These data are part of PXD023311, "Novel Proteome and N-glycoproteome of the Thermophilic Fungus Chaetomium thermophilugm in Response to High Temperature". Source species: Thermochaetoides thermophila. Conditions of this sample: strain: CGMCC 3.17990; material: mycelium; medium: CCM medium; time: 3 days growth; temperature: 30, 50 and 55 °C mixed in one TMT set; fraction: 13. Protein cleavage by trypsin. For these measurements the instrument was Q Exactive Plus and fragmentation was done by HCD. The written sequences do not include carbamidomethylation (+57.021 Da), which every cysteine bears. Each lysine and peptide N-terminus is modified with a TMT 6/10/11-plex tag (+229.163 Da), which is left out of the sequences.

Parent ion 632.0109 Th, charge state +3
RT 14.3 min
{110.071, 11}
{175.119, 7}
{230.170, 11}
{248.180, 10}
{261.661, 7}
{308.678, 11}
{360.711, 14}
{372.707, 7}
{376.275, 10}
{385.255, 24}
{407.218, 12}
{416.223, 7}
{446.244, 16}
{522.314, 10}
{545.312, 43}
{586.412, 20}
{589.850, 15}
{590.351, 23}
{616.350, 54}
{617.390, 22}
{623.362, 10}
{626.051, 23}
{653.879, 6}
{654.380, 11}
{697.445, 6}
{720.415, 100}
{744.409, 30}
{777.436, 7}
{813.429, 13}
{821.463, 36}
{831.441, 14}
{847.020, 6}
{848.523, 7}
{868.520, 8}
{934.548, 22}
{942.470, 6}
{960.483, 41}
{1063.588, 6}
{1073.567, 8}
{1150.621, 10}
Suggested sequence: TDVAQSELTPTHPIR - 99%
Mods: only the fixed ones; Molecular formula: C79[13C]4H137N22[15N]O27; Theoretical neutral mass: 1893.0159 Da; Mass error: -2.6 ppm; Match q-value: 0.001; Organism: Chaetomium thermophilum; Measured neutral mass: 1893.011 Da; Cleavage: one end was not made by the enzyme; Residues the ladder does not order: T1-D2, P13-I14
Peak identities:
{110.071, 11} (Imm-H)
{175.119, 7} (y1)
{230.170, 11} (whole tag)
{248.180, 10} (none)
{261.661, 7} (y4(2+))
{308.678, 11} (none)
{360.711, 14} (y6(2+))
{372.707, 7} (none)
{376.275, 10} (none)
{385.255, 24} (y3)
{407.218, 12} (none)
{416.223, 7} (none)
{446.244, 16} (b2)
{522.314, 10} (y4)
{545.312, 43} (b3)
{586.412, 20} (none)
{589.850, 15} (none)
{590.351, 23} (none)
{616.350, 54} (b4)
{617.390, 22} (none)
{623.362, 10} (y5)
{626.051, 23} (none)
{653.879, 6} (none)
{654.380, 11} (none)
{697.445, 6} (none)
{720.415, 100} (y6)
{744.409, 30} (b5)
{777.436, 7} (none)
{813.429, 13} (b6-H2O)
{821.463, 36} (y7)
{831.441, 14} (b6)
{847.020, 6} (none)
{848.523, 7} (none)
{868.520, 8} (none)
{934.548, 22} (y8)
{942.470, 6} (b7-H2O)
{960.483, 41} (b7)
{1063.588, 6} (y9)
{1073.567, 8} (b8)
{1150.621, 10} (y10)